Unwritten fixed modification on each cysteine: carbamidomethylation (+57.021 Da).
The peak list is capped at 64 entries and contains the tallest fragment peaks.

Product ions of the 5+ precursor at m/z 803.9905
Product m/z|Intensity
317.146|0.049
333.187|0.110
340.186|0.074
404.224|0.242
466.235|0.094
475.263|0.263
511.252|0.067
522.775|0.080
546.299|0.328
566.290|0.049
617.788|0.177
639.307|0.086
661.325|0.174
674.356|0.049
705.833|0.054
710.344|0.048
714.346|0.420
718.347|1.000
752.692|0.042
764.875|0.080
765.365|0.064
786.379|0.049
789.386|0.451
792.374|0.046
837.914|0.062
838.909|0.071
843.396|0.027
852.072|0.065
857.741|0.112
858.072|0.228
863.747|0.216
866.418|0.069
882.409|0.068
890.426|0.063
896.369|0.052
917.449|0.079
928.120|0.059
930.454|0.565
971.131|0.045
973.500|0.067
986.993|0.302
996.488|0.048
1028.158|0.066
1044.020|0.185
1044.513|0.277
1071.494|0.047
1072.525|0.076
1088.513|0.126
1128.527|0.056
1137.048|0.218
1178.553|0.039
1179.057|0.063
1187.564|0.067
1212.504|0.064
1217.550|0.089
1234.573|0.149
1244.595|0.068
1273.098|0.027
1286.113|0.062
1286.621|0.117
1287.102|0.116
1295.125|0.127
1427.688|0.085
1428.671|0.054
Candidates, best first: {"FREIQQELSSGRNEGQLNGETNTPIEGNQAGDAAASAR": "99%"}
Mods: none
Precursor error: +3.6 ppm
Backbone bonds with an ion: 24 of 37
Protein match: Protein SON (SON, P18583)
Neutral mass: 4014.916 Da
Fragment matches:
317.146	internal TNT
333.187	y3
340.186	internal PIE
404.224	y4
466.235	b7^2+
475.263	y5
511.252	internal PIEGN
522.775	b8^2+
546.299	b4
566.290	b9^2+
639.307	internal PIEGNQ
661.325	y7
674.356	b5
705.833	y15-17^2+
714.346	y15^2+
718.347	y8
764.875	y16^2+
789.386	y9
837.914	b14^2+
863.747	b23^3+
866.418	b15^2+
917.449	y10
930.454	b16^2+
986.993	b17^2+
1044.020	b18^2+
1044.513	b18^2+ isotope
1071.494	y12-17
1072.525	b19^2+
1088.513	y12
1128.527	b20-17^2+
1137.048	b20^2+
1178.553	b21-18^2+
1179.057	b21-17^2+
1187.564	b21^2+
1217.550	y13
1244.595	b22^2+
1286.113	b23-18^2+
1286.621	b23-18^2+ isotope
1295.125	b23^2+
1427.688	y15

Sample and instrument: The sample is from Homo sapiens. Sample details: strain: HEK293T; material: cells. Digestion: trypsin. Fragmentation method: HCD.